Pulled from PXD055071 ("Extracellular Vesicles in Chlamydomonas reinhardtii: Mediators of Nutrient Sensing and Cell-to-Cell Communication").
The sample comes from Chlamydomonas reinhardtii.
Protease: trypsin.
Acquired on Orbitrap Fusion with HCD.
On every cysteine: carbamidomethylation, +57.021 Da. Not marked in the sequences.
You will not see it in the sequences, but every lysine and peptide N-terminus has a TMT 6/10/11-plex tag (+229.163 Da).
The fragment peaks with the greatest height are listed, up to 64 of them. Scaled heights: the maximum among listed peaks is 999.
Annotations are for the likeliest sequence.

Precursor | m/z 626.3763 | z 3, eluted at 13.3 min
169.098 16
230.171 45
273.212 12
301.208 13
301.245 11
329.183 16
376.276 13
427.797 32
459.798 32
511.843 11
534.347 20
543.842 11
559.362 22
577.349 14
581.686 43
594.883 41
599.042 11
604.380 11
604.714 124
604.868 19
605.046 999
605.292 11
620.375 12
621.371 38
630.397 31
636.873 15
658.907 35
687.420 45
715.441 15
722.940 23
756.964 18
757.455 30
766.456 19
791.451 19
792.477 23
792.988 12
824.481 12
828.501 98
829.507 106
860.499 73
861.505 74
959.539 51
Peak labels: 376.28 -> y_1 +K | 534.35 -> y_3 +GT | 791.45 -> y_6 +GEA | 959.54 -> y_8 +PA | 658.91 -> y_9++ +K | 715.44 -> y_10++ +L | 301.21 -> b_1 +A | 459.80 -> b_4++ +M[+15.9949]LK | 543.84 -> b_6++ +PA | 636.87 -> b_8++ +GE | 273.21 -> a_1 | 605.05 -> prec-CH4SO+++ | 620.38 -> prec-H2O+++ | 230.17 -> tag ion
Match: AM[+15.9949]LKPAGEAGTK
Chance of being right: 90%
Theoretical neutral mass: 1876.1061 Da
Backbone bonds with an ion: 8 of 11
Taxon: Chlamydomonas reinhardtii
Measured neutral mass: 1876.107 Da